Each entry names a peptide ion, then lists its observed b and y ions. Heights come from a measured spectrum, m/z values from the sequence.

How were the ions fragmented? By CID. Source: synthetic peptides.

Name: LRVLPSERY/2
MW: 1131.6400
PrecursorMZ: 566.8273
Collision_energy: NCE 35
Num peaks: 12
182.08 83 y1+
338.18 305 y2+
369.26 83 b3+
467.22 194 y3+
476.29 999 b8++
482.34 333 b4+
651.31 139 y5+
666.43 55 b6+
764.39 55 y6+
795.47 389 b7+
863.46 111 y7+
951.57 83 b8+

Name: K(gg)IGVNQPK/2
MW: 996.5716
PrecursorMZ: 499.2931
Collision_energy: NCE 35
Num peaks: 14
244.17 110 y2+
356.23 230 b2+
372.22 40 y3+
377.71 10 b6++
413.25 70 b3+
426.24 10 b7++
486.27 220 y4+
512.32 90 b4+
585.34 80 y5+
626.36 70 b5+
642.36 999 y6+
754.42 140 b6+
755.44 120 y7+
851.47 10 b7+

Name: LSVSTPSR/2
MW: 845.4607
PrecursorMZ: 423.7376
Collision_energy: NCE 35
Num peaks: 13
175.12 20 y1+
201.12 170 b2+
300.19 50 b3+
323.68 50 y6++
359.20 170 y3+
367.20 30 y7++
387.22 70 b4+
460.25 180 y4+
488.27 50 b5+
547.28 999 y5+
646.35 410 y6+
672.36 10 b7+
733.38 120 y7+

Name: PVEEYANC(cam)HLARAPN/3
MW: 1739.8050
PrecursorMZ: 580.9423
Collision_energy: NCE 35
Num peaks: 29
197.13 100 b2+
230.11 62 y2+
301.15 25 y3+
326.17 62 b3+
389.72 25 y7++
455.21 87 b4+
457.25 75 y4+
469.73 37 y8++
526.76 112 y9++
528.29 225 y5+
550.73 75 b9++
562.27 212 y10++
607.27 75 b10++
618.28 37 b5+
641.37 162 y6+
642.79 75 b11++
643.81 237 y11++
689.31 37 b6+
708.33 387 y12++
720.84 87 b12++
756.36 162 b13++
772.85 999 y13++
778.43 250 y7+
803.36 37 b7+
804.88 275 b14++
822.38 375 y14++
938.46 12 y8+
963.39 12 b8+
1052.51 12 y9+

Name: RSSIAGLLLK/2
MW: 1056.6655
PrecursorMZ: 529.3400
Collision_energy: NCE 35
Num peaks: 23
244.14 30 b2+
258.15 20 b5++
260.20 230 y2+
286.66 10 b6++
331.17 20 b3+
343.20 90 b7++
364.26 20 y7++
373.28 110 y3+
399.75 70 b8++
444.26 50 b4+
451.29 30 y9++
456.29 40 b9++
486.36 50 y4+
515.29 150 b5+
543.39 30 y5+
572.32 160 b6+
614.42 50 y6+
685.40 609 b7+
727.51 20 y7+
798.48 999 b8+
814.54 40 y8+
901.57 50 y9+
911.57 619 b9+

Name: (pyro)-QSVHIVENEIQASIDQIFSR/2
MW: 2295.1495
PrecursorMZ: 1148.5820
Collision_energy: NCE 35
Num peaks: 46
409.22 90 y3+
435.20 480 b4+
522.30 110 y4+
548.28 779 b5+
582.80 100 y10++
630.81 110 b11++
647.35 450 b6+
650.36 699 y5+
666.33 30 b12++
703.87 170 y12++
709.85 90 b13++
760.89 50 y13++
765.39 619 y6+
766.39 110 b14++
776.39 500 b7+
823.90 150 b15++
825.41 60 y14++
874.94 130 y15++
878.47 909 y7+
887.93 120 b16++
890.44 250 b8+
931.49 100 y16++
944.48 70 b17++
965.51 999 y8+
1000.02 509 y17++
1018.01 230 b18++
1019.48 839 b9+
1036.54 909 y9+
1049.55 180 y18++
1061.53 410 b19++
1093.07 879 y19++
1132.56 460 b10+
1164.60 400 y10+
1260.62 609 b11+
1277.68 519 y11+
1331.66 629 b12+
1406.73 150 y12+
1418.69 120 b13+
1520.77 529 y13+
1531.78 40 b14+
1646.80 300 b15+
1649.81 669 y14+
1748.88 739 y15+
1774.86 130 b16+
1861.97 290 y16+
1887.94 180 b17+

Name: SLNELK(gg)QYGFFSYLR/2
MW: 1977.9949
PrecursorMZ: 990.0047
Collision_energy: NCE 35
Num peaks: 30
288.20 20 y2+
444.21 90 b4+
445.23 20 y7++
451.27 90 y3+
538.30 250 y4+
545.78 30 b8++
557.29 80 b5+
574.29 10 b9++
647.82 30 b10++
685.37 380 y5+
711.86 60 y10++
764.88 30 b12++
768.40 100 y11++
799.43 230 b6+
832.44 270 y6+
889.46 999 y7+
927.49 150 b7+
946.49 40 y14++
1052.52 659 y8+
1090.55 230 b8+
1147.57 70 b9+
1180.58 779 y9+
1294.64 120 b10+
1422.72 490 y10+
1441.71 130 b11+
1528.74 50 b12+
1535.80 110 y11+
1664.84 30 y12+
1691.81 40 b13+
1804.89 80 b14+

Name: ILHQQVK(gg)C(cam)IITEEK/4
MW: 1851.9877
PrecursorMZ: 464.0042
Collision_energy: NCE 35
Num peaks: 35
182.62 10 b3++
227.18 30 b2+
246.65 20 b4++
253.63 30 y4++
276.16 100 y2+
310.17 50 y5++
360.21 50 b6++
364.23 70 b3+
366.71 20 y6++
374.53 20 b8+++
378.87 10 y8+++
405.20 100 y3+
412.23 220 b9+++
446.73 50 y7++
449.92 290 b10+++
454.57 100 y10+++
481.28 20 b7++
483.61 40 b11+++
492.29 20 b4+
497.26 30 y11+++
506.25 999 y4+
526.62 40 b12+++
542.95 180 y12+++
561.30 80 b8++
567.79 110 y8++
569.63 30 b13+++
580.64 529 y13+++
617.33 350 y9++
619.33 240 y5+
620.35 90 b5+
674.38 80 b10++
719.42 40 b6+
724.91 20 b11++
732.41 30 y6+
745.39 10 y11++

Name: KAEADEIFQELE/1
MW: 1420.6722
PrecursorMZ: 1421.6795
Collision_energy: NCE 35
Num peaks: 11
515.25 50 b5+
518.25 20 y4+
644.29 60 b6+
665.31 10 y5+
757.37 240 b7+
904.44 220 b8+
907.44 20 y7+
1032.50 270 b9+
1161.54 579 b10+
1274.63 999 b11+
1293.58 20 y11+